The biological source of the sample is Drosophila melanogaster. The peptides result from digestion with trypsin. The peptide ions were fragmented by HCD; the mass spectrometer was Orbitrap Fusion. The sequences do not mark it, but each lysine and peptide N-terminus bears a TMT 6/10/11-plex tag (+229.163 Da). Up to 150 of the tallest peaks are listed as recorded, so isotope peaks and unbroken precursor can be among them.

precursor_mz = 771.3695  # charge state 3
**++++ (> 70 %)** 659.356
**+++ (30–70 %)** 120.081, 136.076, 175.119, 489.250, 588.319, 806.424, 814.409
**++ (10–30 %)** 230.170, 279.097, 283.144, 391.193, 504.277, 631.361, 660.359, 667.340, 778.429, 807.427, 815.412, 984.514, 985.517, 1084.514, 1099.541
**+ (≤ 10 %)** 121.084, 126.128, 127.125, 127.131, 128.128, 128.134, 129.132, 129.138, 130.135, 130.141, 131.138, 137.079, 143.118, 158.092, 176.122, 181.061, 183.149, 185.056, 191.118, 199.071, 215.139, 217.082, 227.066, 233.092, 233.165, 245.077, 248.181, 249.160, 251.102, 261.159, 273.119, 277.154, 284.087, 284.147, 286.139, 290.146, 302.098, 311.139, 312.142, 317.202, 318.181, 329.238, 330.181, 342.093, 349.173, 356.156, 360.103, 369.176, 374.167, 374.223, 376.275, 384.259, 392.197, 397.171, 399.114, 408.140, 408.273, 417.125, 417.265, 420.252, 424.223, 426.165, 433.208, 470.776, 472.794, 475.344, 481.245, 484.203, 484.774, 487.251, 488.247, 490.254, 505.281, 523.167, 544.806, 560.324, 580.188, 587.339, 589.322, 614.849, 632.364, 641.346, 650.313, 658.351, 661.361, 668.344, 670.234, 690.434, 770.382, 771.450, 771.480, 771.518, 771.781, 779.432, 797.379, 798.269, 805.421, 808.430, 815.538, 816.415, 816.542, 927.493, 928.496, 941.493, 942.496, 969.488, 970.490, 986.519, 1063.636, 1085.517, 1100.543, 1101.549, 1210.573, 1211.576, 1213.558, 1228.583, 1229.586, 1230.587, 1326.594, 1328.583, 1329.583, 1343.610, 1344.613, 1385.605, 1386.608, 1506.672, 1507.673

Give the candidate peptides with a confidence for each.
1. SGDVAFYDEDGLFYITDR - 99%

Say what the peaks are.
[(659.356, "b5"), (489.250, "b3"), (806.424, "b6"), (588.319, "b4"), (120.081, "immonium F"), (136.076, "immonium Y"), (814.409, "y6"), (175.119, "y1"), (667.340, "y5"), (984.514, "y8"), (660.359, "b5 iso1"), (778.429, "a6"), (807.427, "b6 iso1"), (504.277, "y4"), (391.193, "y3"), (815.412, "y6 iso1"), (283.144, "internal-FY-28"), (631.361, "a5"), (230.170, "tag ion"), (1084.514, "b8"), (1099.541, "y9"), (985.517, "y8 iso1"), (279.097, "internal-YD"), (969.488, "b7"), (589.322, "b4 iso1"), (245.077, "internal-DE"), (490.254, "b3 iso1"), (311.139, "internal-FY"), (1385.605, "b11"), (127.131, "reporter"), (1343.610, "y11"), (668.344, "y5 iso1"), (374.167, "y3-17"), (217.082, "internal-TD"), (126.128, "reporter"), (1228.583, "y10"), (1100.543, "y9 iso1"), (128.134, "reporter"), (779.432, "a6 iso1"), (1085.517, "b8 iso1"), (127.125, "reporter"), (128.128, "reporter"), (560.324, "a4"), (927.493, "y7"), (290.146, "y2"), (131.138, "reporter"), (129.132, "reporter"), (1344.613, "y11 iso1"), (129.138, "reporter"), (130.141, "reporter"), (273.119, "y2-17"), (426.165, "internal-FYD"), (130.135, "reporter"), (251.102, "internal-YD-28"), (1386.608, "b11 iso1"), (249.160, "internal-YI-28"), (970.490, "b7 iso1"), (158.092, "y1-17"), (1328.583, "b10"), (941.493, "a7"), (1210.573, "y10-18"), (1229.586, "y10 iso1"), (318.181, "internal-VAF"), (227.066, "internal-DE-18"), (360.103, "internal-DED"), (417.125, "internal-DEDG"), (505.281, "y4 iso1"), (523.167, "internal-YDED"), (137.079, "immonium Y iso1"), (286.139, "internal-DVA"), (487.251, "y4-17"), (121.084, "immonium F iso1"), (317.202, "b1"), (986.519, "y8 iso2"), (632.364, "a5 iso1"), (661.361, "b5 iso2"), (408.140, "internal-YDE"), (284.147, "internal-FY-28 iso1"), (1506.672, "y12"), (928.496, "y7 iso1"), (277.154, "internal-YI"), (1211.576, "y10-18 iso1"), (808.430, "b6 iso2"), (284.087, "internal-EDG-18"), (816.415, "y6 iso2"), (650.313, "y5-17"), (342.093, "internal-DED-18"), (302.098, "internal-EDG"), (1329.583, "b10 iso1"), (392.197, "y3 iso1"), (1507.673, "y12 iso1"), (199.071, "internal-TD-18"), (424.223, "internal-LFY"), (374.223, "b2"), (942.496, "a7 iso1"), (481.245, "internal-VAFY"), (797.379, "y6-17"), (176.122, "y1 iso1"), (1213.558, "b9"), (261.159, "internal-LF"), (641.346, "b5-18"), (1230.587, "y10 iso2"), (215.139, "internal-IT"), (312.142, "internal-FY iso1"), (1326.594, "y11-17"), (433.208, "internal-DVAF"), (1101.549, "y9 iso2"), (233.165, "internal-LF-28")]

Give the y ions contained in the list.
y1, y2, y3, y4, y5, y6, y7, y8, y9, y10, y11 and y12.

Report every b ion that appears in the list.
b1, b2, b3, b4, b5, b6, b7, b8, b9, b10 and b11.

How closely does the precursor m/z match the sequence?
Expected m/z 771.3689; deviation +0.8 ppm.

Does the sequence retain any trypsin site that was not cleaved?
None present.